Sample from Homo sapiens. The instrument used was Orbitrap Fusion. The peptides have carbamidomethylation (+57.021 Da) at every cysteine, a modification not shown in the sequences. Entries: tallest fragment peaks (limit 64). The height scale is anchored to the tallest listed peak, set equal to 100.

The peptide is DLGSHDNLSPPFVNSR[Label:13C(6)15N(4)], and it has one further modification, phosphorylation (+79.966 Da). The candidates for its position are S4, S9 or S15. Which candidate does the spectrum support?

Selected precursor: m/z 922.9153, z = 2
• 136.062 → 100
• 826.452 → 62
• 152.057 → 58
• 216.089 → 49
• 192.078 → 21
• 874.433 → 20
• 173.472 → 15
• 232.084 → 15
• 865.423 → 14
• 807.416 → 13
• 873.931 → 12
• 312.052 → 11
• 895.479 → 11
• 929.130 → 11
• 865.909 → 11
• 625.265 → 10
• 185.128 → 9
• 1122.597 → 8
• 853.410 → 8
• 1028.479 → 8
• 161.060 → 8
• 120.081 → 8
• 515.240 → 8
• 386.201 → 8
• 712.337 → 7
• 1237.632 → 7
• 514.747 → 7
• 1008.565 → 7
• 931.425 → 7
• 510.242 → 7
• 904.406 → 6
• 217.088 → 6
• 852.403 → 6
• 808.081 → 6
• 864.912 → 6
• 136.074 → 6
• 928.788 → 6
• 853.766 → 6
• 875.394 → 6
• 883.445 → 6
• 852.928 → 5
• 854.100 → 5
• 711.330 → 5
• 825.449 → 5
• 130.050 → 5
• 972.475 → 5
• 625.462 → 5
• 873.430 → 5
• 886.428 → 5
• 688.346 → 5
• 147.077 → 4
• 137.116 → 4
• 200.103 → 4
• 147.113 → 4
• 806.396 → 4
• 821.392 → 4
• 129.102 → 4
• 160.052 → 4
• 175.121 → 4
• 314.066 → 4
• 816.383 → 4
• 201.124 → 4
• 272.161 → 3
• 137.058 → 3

The ions b_5 at 510.242, b_6 at 625.265 and b_8 at 852.403 fit S9 and not S4. y_2 at 272.161, y_3 at 386.201 and y_7 at 826.452 will fit S9 but will not fit S15. The site is S9: DLGSHDNLS[Phospho]PPFVNSR[Label:13C(6)15N(4)].

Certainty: 0.99
Peak assignments: 120.08: imm F, 185.13: y_1, 201.12: a_2, 272.16: y_2, 386.20: y_3, 510.24: b_5, 625.27: b_6, 816.38: y_15-H3PO4 2+, 826.45: y_7, 852.40: b_8, 865.42: y_15 2+, 873.93: parent-H3PO4 2+, 874.43: parent-H3PO4 2+ M+1, 895.48: y_8-H3PO4, 1008.57: y_9-H3PO4, 1122.60: y_10-H3PO4, 1237.63: y_11-H3PO4